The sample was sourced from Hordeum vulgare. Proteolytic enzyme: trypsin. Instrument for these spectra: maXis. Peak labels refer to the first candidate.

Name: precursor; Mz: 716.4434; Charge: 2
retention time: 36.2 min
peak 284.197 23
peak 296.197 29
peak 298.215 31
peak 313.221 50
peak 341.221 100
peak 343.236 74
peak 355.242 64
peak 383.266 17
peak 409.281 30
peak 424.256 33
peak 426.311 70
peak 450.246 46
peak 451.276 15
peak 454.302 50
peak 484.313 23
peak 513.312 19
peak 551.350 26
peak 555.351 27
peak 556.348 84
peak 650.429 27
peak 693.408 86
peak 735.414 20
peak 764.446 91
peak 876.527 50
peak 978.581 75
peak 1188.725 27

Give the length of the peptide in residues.
Residues: 15.

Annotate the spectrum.
  343.24 y3
  556.35 y6
  693.41 y7
  764.45 y8
  978.58 y10
  298.22 b3
  355.24 b4
  454.30 b5
  555.35 b6
  876.53 b9
  1188.73 b13
  650.43 b7-H2O
  426.31 a5
  296.20 VVP internal
  341.22 LAGV internal

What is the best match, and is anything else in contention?
LLAGVTIAHGGVVPK [99%]

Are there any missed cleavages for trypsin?
Zero missed sites.

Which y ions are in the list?
y3, y6, y7, y8 and y10.

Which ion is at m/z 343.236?
Identity of m/z 343.236: y3 - the last 3 residues (VPK), charge 1+.